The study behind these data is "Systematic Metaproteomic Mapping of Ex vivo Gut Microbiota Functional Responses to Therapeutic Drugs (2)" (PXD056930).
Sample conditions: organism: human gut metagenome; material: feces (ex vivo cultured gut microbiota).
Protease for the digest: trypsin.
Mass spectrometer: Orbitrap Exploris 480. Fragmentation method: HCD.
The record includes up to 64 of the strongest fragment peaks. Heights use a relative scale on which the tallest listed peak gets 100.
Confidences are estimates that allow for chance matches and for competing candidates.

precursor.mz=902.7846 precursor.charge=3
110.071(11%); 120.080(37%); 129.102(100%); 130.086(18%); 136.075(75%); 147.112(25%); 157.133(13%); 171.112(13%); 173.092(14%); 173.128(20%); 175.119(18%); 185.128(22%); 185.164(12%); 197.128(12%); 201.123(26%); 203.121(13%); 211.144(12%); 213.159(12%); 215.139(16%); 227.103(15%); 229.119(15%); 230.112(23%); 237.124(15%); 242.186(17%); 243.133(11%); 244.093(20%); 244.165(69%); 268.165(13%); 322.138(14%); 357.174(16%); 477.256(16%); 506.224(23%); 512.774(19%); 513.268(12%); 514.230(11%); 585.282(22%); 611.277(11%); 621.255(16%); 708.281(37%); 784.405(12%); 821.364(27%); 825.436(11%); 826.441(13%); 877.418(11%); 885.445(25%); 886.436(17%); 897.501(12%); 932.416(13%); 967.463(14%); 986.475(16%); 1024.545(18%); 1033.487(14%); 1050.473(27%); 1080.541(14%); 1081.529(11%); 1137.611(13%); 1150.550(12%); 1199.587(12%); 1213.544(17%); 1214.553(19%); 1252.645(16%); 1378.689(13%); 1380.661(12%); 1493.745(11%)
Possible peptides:
* ATLKPEGQQALDQLYTQLSN(deam)M(ox)DPK	0.98
Calculated mass: 2705.3218 Da
Precursor mass error: +3.8 ppm
Cleavages seen: 14 of 23
Residues whose order the peaks leave open: A1-T2, L3-Q8, Q13-L14, T16-Q17, M21-D22
Peaks accounted for:
  129.102 y1-H2O
  130.086 y1-NH3
  136.075 immonium Y
  147.112 y1
  173.092 b2
  244.165 y2
  268.165 b3-H2O
  357.174 internal LDQ
  477.256 b9++
  506.224 y4
  512.774 b10++
  611.277 internal PEGQQA
  621.255 y5
  708.281 y6
  821.364 y7
  825.436 b8
  877.418 y15++
  932.416 y8-NH3
  986.475 y9-CH4SO
  1024.545 b10
  1050.473 y9
  1137.611 b11
  1213.544 y10
  1214.553 y10 13C
  1252.645 b12